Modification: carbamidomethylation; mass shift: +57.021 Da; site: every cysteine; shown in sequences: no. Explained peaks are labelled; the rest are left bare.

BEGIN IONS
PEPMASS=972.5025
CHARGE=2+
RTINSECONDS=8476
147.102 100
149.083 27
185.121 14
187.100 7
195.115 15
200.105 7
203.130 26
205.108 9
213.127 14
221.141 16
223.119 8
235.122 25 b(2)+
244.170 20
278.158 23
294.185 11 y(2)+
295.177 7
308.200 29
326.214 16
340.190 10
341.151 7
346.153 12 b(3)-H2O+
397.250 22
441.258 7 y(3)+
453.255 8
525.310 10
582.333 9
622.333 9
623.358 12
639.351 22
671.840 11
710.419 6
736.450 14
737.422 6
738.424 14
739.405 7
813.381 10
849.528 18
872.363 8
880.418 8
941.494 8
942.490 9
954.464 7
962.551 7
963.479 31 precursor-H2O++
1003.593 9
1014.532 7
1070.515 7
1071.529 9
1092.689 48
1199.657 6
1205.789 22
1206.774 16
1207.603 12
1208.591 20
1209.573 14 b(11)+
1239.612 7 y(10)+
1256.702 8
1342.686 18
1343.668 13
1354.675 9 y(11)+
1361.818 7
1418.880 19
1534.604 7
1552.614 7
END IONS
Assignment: HPELIDAAFTNFFFFK - 90%
PTMs: none
Chemical formula: C97H130N20O23
Mass error: +14.7 ppm
Share of listed intensity explained: 13%
Cleavages seen: 6 of 15
Protein match: Protein O-glucosyltransferase 2 (POGLUT2, Q6UW63)
Residues: 326-341
Species: Homo sapiens
Order taken from the database: H1-P2, E3-I5, A7-N11, F15-K16

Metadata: Taxon: Homo sapiens. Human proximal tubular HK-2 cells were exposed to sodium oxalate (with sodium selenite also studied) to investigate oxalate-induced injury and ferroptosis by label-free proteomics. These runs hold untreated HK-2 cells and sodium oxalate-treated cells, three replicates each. Experimental condition: strain: HK-2; material: cells. The peptides result from digestion with trypsin. The instrument was Q Exactive, and the fragmentation method was HCD.